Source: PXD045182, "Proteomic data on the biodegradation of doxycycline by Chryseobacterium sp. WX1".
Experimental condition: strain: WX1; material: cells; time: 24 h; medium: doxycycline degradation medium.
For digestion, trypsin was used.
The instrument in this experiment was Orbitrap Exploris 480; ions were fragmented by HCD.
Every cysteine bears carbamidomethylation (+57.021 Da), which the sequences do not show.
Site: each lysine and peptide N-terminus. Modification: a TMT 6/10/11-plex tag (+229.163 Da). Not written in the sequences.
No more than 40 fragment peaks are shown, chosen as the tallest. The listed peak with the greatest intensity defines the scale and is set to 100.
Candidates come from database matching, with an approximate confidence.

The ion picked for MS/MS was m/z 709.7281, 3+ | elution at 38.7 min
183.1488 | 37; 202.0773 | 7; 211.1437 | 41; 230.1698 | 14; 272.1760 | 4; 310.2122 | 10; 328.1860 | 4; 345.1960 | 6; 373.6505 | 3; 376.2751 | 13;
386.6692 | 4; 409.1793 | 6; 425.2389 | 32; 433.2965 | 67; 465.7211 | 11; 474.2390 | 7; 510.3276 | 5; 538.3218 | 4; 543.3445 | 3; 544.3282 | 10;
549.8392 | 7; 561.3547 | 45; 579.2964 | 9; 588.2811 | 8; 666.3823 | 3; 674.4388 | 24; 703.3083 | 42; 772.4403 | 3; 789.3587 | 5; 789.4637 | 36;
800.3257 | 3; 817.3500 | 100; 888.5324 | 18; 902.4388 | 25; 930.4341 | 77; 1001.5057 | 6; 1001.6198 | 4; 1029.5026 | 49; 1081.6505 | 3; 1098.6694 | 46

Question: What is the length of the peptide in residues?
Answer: Its length is 15 residues.

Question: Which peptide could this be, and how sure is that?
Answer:
#1 DENDNLVPLVDLQGK - very high

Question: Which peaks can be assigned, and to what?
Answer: int. PL-CO = 183.1488, int. PL = 211.1437, cleaved tag = 230.1698, int. LVP = 310.2122, int. LVD = 328.1860, b1 = 345.1960, y1 = 376.2751, int. PLVD = 425.2389, y2 = 433.2965, b2 = 474.2390, int. PLVDL = 538.3218, y3-H2O = 543.3445, y3-NH3 = 544.3282, y8 2+ = 549.8392, y3 = 561.3547, b3 = 588.2811, int. PLVDLQ = 666.3823, y4 = 674.4388, b4 = 703.3083, y5-NH3 = 772.4403, a5 = 789.3587, y5 = 789.4637, b5-NH3 = 800.3257, b5 = 817.3500, y6 = 888.5324, a6 = 902.4388, b6 = 930.4341, a7 = 1001.5057, y7 = 1001.6198, b7 = 1029.5026, y8-NH3 = 1081.6505, y8 = 1098.6694